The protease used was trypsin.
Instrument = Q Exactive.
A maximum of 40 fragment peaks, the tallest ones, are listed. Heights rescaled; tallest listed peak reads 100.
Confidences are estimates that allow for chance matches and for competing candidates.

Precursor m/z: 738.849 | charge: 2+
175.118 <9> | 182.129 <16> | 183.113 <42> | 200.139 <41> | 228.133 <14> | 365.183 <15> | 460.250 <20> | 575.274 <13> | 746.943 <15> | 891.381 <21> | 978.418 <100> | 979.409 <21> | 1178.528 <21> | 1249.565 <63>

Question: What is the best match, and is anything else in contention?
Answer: QVATVSSGGDDEVGR
Conf.: 99%
Competing matches: nothing close

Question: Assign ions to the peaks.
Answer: y1 175.118 | a2 200.139 | b2 228.133 | y4 460.250 | y5 575.274 | y9 891.381 | y10 978.418 | y12 1178.528 | y13 1249.565

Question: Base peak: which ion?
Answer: m/z 978.418, ion y10, the last 10 residues (SSGGDDEVGR), charge 1+.

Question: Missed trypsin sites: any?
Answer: No missed cleavages.